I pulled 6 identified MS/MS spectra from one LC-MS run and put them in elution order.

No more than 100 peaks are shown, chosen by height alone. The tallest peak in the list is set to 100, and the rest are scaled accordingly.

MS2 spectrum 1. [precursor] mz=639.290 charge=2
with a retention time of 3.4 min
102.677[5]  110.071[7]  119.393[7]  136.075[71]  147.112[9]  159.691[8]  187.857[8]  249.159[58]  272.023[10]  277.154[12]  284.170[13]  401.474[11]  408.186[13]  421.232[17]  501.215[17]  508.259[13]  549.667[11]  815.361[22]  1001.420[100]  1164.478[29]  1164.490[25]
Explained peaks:
- y1, 147.112
- y2, 284.170
- y3, 421.232
- y4, 508.259
- y6, 815.361
- y6^2, 408.186
- y8, 1001.420
- y8^2, 501.215
- y9, 1164.490
- b2, 277.154
- a2, 249.159
- Imm-H, 110.071
- Imm-Y, 136.075
Top candidate: IYGEFC[Carbamidomethyl]SHHK
ID confidence: 0.99
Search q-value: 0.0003

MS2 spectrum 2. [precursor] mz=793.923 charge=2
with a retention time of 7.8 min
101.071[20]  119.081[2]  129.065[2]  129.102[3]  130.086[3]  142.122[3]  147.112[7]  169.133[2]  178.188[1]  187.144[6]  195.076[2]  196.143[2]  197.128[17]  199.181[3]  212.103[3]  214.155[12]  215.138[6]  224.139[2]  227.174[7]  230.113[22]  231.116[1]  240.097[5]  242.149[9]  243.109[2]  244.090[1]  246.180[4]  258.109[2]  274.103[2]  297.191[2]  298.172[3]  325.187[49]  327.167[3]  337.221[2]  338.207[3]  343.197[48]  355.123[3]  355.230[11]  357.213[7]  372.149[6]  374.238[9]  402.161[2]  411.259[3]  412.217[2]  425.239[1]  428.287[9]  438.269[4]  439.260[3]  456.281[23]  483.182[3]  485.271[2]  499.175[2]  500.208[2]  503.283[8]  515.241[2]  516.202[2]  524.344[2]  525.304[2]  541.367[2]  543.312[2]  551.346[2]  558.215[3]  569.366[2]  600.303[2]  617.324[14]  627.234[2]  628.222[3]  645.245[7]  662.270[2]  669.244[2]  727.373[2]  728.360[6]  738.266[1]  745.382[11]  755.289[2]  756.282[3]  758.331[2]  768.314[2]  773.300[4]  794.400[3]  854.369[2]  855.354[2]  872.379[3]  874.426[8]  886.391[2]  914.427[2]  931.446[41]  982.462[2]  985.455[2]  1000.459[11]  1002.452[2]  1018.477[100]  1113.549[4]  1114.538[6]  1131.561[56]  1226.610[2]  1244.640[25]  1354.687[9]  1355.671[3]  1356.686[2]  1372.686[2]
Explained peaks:
- y1, 147.112
- y2, 246.180
- y3, 374.238
- y4, 503.283
- y5, 617.324
- y6, 745.382
- y7, 874.426
- y8, 931.446
- y9, 1018.477
- y10, 1131.561
- y11, 1244.640
- b2, 215.138
- b3, 343.197
- b4, 456.281
- b5, 569.366
- y1-H2O, 129.102
- y1-NH3, 130.086
- y3-NH3, 357.213
- y4-H2O, 485.271
- y5-NH3, 600.303
- y6-H2O, 727.373
- y6-NH3, 728.360
- y8-NH3, 914.427
- y9-H2O, 1000.459
- y10-H2O, 1113.549
- y10-NH3, 1114.538
- y12-H2O, 1354.687
- y12-NH3, 1355.671
- b2-H2O, 197.128
- b3-H2O, 325.187
- b4-H2O, 438.269
- a2, 187.144
- a4, 428.287
- a5, 541.367
- internal LL-CO, 199.181
- internal TQ-H2O, 212.103
- internal QL-CO, 214.155
- internal LL, 227.174
- internal TQ, 230.113
- internal EQ-H2O, 240.097
- internal QL, 242.149
- internal QN, 243.109
- internal NE, 244.090
- internal EQ, 258.109
- internal SGE, 274.103
- internal EQN, 372.149
- internal SGEQ, 402.161
- internal QNEQ, 500.208
- Imm-Q, 101.071
- internal TQ iso1, 231.116
Top candidate: ITQLLSGEQNEQVK
ID confidence: 0.99
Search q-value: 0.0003

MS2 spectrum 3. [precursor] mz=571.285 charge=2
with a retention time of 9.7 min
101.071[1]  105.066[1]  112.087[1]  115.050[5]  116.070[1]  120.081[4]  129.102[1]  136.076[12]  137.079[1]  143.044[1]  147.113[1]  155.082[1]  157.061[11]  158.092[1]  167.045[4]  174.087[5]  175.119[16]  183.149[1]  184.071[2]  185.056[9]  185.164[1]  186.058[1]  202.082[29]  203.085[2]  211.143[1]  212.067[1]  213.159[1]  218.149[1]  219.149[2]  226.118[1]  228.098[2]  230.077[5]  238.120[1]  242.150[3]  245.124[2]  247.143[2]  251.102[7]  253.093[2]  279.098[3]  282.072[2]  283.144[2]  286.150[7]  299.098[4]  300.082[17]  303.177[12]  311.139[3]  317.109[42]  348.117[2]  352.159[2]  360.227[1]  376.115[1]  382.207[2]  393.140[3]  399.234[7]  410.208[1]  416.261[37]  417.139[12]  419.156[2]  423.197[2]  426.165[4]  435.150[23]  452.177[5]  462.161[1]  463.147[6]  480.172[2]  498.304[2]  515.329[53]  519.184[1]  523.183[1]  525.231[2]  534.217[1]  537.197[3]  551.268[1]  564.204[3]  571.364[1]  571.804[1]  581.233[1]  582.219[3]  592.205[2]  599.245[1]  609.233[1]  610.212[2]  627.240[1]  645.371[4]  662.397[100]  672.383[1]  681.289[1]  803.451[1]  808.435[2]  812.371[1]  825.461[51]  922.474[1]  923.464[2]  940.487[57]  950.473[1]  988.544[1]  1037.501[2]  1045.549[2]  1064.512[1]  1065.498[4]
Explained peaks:
- y1, 175.119
- y2, 303.177
- y3, 416.261
- y4, 515.329
- y5, 662.397
- y6, 825.461
- y7, 940.487
- b2, 202.082
- b3, 317.109
- b4, 480.172
- b5, 627.240
- y1-NH3, 158.092
- y2-NH3, 286.150
- y3-NH3, 399.234
- y4-NH3, 498.304
- y5-NH3, 645.371
- y6-NH3, 808.435
- y7-H2O, 922.474
- y7-NH3, 923.464
- y8-NH3, 1037.501
- b2-H2O, 184.071
- b2-NH3, 185.056
- b3-H2O, 299.098
- b3-NH3, 300.082
- b4-H2O, 462.161
- b4-NH3, 463.147
- b5-H2O, 609.233
- b5-NH3, 610.212
- a2, 174.087
- a4, 452.177
- a5, 599.245
- internal VL-CO, 185.164
- internal VL, 213.159
- internal FV-CO, 219.149
- internal ND, 230.077
- internal LQ, 242.150
- internal FV, 247.143
- internal DY-CO, 251.102
- internal DY, 279.098
- internal YF-CO, 283.144
- internal YF, 311.139
- internal FVL, 360.227
- internal NDY, 393.140
- internal YFV, 410.208
- internal DYF, 426.165
- internal DYFV, 525.231
- Imm-Q, 101.071
- Imm-R-NH3, 112.087
- Imm-F, 120.081
- Imm-Y, 136.076
- Imm-Y iso1, 137.079
- b2-NH3 iso1, 186.058
- b2 iso1, 203.085
Top candidate: SNDYFVLQR
ID confidence: 0.99
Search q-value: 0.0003

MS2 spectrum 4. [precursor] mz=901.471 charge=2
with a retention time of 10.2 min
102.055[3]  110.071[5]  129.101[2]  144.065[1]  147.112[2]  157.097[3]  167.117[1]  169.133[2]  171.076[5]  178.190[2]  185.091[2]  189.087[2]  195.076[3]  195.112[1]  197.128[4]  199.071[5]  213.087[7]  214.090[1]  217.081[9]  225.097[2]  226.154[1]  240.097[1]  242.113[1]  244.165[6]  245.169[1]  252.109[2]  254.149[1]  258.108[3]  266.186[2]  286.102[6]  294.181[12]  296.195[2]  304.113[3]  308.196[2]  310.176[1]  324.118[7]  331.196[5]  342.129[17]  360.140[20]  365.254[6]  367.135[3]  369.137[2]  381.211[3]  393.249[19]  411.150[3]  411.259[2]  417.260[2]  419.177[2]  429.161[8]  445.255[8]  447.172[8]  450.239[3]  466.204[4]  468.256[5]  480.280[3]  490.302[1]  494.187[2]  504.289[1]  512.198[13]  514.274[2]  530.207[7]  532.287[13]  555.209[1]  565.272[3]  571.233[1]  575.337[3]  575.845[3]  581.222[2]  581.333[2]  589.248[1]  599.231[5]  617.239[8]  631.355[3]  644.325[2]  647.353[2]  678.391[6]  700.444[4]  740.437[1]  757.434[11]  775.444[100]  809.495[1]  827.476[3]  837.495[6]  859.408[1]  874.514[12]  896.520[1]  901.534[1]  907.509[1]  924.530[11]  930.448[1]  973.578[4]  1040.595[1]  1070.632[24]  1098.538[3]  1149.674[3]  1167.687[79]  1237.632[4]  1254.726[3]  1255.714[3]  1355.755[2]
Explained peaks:
- y1, 147.112
- y2, 244.165
- y3, 331.196
- y4, 468.256
- y5, 581.333
- y6, 678.391
- y7, 775.444
- y8, 874.514
- y9, 973.578
- y10, 1070.632
- y11, 1167.687
- y12, 1254.726
- y13, 1355.755
- b1, 144.065
- b3, 360.140
- b4, 447.172
- y1-H2O, 129.101
- y2-H2O, 226.154
- y4-H2O, 450.239
- y7-H2O, 757.434
- y11-H2O, 1149.674
- y11-H2O^2, 575.337
- b2-H2O, 213.087
- b3-H2O, 342.129
- b4-H2O, 429.161
- b5-H2O, 530.207
- b6-H2O, 617.239
- a4, 419.177
- internal SP-CO, 157.097
- internal PP-CO, 167.117
- internal PV-CO, 169.133
- internal ST-H2O, 171.076
- internal SP, 185.091
- internal ST, 189.087
- internal PP, 195.112
- internal PV, 197.128
- internal SE-H2O, 199.071
- internal SE, 217.081
- internal HS, 225.097
- internal SES-H2O, 286.102
- internal PPV, 294.181
- internal PVV, 296.195
- internal SES, 304.113
- internal PPL, 308.196
- internal SPPV, 381.211
- internal PPVV, 393.249
- internal PPLH, 445.255
- internal PPVVP, 490.302
- internal PPLHS, 532.287
- Imm-E, 102.055
- Imm-H, 110.071
- b2-H2O iso1, 214.090
- y2 iso1, 245.169
Top candidate: [Acetyl]-TSESTSPPVVPPLHSPK
ID confidence: 0.99
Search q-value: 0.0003

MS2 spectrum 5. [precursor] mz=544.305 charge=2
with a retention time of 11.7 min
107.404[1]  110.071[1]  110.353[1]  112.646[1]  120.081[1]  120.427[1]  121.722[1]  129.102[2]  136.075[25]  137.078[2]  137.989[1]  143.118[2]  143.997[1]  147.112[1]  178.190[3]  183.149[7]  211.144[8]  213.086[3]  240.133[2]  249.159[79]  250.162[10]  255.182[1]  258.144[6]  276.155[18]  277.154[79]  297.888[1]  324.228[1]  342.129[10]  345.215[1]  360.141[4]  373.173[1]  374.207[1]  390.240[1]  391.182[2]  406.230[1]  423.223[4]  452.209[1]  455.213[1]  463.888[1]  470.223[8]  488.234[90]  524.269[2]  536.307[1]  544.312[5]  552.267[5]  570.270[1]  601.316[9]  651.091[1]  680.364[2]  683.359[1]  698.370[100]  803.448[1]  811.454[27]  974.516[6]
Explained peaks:
- y1, 147.112
- y2, 276.155
- y5, 601.316
- y6, 698.370
- y7, 811.454
- y7^2, 406.230
- y8, 974.516
- b2, 277.154
- b3, 390.240
- y1-H2O, 129.102
- y2-H2O, 258.144
- y6-H2O, 680.364
- a2, 249.159
- internal LP-CO, 183.149
- internal LP, 211.144
- internal PD, 213.086
- internal YLP, 374.207
- internal LPDP, 423.223
- internal DPLE, 455.213
- internal PDPLE, 552.267
- Imm-Y, 136.075
- Imm-Y iso1, 137.078
- a2 iso1, 250.162
Top candidate: LYLPDPLEK
ID confidence: 0.99
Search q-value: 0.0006

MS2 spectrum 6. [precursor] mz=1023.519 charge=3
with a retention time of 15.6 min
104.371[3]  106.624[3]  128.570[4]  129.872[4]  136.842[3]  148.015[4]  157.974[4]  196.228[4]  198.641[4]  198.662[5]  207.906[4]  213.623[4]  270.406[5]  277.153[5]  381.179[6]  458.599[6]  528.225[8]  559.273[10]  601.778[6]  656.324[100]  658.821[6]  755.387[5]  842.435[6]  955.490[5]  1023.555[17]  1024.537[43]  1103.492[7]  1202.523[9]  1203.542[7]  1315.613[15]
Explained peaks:
- y5, 559.273
- y6, 656.324
- y7, 755.387
- y8, 842.435
- b10, 1103.492
- b11, 1202.523
- b11^2, 601.778
- b12, 1315.613
- internal PPGE, 381.179
Top candidate: SLNQHSGSYEVIVAEGESLLLSVPPGEEK
ID confidence: 0.90
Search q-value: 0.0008

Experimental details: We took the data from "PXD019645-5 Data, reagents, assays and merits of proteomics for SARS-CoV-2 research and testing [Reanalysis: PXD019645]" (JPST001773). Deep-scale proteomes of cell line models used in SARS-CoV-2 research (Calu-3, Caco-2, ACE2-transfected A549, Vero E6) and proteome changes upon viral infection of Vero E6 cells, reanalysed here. Proteolysis: trypsin. Which instrument? Orbitrap Fusion Lumos.